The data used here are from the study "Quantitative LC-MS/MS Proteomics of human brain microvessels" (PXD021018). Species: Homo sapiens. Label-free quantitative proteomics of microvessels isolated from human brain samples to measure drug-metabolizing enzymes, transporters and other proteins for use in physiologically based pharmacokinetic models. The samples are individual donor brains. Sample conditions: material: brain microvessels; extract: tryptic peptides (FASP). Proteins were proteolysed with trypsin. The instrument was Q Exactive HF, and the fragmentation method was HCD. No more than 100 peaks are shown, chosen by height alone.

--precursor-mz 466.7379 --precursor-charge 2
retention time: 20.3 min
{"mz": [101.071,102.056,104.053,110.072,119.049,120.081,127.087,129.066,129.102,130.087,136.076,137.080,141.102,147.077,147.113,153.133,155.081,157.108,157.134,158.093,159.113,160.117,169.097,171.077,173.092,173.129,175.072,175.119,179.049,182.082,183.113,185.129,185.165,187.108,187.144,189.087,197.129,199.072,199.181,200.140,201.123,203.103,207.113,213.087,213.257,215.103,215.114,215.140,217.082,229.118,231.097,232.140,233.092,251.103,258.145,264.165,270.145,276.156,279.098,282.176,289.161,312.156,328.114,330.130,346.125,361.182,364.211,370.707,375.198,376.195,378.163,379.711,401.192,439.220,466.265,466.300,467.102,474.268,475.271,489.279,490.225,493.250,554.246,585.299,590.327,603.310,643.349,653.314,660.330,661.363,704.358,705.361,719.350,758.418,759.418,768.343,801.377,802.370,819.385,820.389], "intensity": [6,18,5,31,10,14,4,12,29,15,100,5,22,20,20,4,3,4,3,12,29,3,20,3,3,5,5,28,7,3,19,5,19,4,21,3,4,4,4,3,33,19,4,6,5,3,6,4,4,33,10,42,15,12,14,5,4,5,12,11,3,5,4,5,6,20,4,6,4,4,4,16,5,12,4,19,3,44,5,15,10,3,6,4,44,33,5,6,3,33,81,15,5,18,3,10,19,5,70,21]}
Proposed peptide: IDTELEGR - 99%
Mods: none
Intensity explained: 37%
Bond coverage: 7 of 7
Protein: Nidogen-1 (NID1, P14543)
Species: Homo sapiens
Termini: one end was not made by the enzyme
Fragment annotation:
ion	m/z
Imm-E	102.06
y1-H2O	157.11
y1-NH3	158.09
y1	175.12
a2	201.12
y2-NH3	215.11
b2	229.12
y2	232.14
b3-H2O	312.16
int DTE-H2O	328.11
int DTE	346.13
y3	361.18
y7-H2O²⁺	401.19
y4	474.27
y4 isotope	475.27
y5-H2O	585.30
y5	603.31
y6	704.36
y6 isotope	705.36
y7-H2O	801.38
y7	819.39
y7 isotope	820.39